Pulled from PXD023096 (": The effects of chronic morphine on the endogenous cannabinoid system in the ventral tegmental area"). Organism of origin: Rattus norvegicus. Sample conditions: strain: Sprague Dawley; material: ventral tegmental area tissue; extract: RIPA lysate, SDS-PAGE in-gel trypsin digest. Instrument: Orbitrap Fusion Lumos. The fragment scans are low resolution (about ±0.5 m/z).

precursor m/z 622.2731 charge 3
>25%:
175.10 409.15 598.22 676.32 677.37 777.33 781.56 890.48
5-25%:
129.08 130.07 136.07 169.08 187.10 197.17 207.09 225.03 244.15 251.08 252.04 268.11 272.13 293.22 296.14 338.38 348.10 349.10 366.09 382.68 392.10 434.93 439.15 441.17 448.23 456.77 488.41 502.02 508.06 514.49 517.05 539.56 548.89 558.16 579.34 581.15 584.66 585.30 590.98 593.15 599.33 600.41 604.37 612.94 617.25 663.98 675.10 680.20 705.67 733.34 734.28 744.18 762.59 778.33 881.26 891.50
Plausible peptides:
1. HNNCMAS(+79.97)HLTPAVYAR - 99%
Mods: phosphorylation on S7
Elemental formula: C75H118N25O25PS2
Theoretical neutral mass: 1863.7910 Da
Mass error: +3.5 ppm
Matched intensity: 44%
Backbone bonds with an ion: 10 of 15
Neutral mass: 1863.797 Da
Peak identities:
175.10  y1
409.15  y3
579.34  y5
676.32  y6
777.33  y7
890.48  y8
514.49  y9 2+
598.22  y10 2+
252.04  b2
366.09  b3
392.10  y3-NH3
548.89  y10-H3PO4 2+
348.10  b3-H2O
349.10  b3-NH3
439.15  b8-H3PO4 2+
136.07  imm Y
677.37  y6 isotope
778.33  y7 isotope
891.50  y8 isotope